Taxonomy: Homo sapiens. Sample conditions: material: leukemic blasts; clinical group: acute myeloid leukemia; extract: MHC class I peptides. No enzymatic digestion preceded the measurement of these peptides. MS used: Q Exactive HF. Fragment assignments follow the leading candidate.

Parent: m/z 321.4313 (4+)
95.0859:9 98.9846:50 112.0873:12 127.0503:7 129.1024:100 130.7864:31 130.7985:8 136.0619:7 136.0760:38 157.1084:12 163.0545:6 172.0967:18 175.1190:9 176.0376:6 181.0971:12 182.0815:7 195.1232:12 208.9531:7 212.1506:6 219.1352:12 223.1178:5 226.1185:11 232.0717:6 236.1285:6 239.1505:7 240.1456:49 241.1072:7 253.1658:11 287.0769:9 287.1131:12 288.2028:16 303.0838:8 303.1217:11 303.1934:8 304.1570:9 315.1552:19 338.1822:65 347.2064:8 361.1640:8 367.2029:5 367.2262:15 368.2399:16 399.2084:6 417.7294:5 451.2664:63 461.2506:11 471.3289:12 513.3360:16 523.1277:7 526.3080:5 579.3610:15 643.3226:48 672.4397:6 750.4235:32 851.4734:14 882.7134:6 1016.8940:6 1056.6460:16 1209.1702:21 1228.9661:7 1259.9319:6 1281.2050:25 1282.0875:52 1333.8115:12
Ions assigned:
- 182.08: y(1) +Y
- 338.18: y(2) +R
- 451.27: y(3) +I
- 579.36: y(4) +K
- 347.21: y(5)++ +N
- 750.42: y(6) +G
- 851.47: y(7) +T
- 367.20: y(6)-NH3++
- 417.73: y(7)-NH3++
- 240.15: b(2)-CH4SO
- 368.24: b(3)-CH4SO
- 526.31: b(5)-CH4SO
- 112.09: imm R-NH3
- 136.08: imm Y
Top hit: RM(+15.99)KTGNKIRY [almost certain, 99%]
Mods: oxidation on M2; Share of listed intensity explained: 31%; Cleavages seen: 7 of 9; Neutral mass: 1281.696 Da; Order taken from the database: R1-K3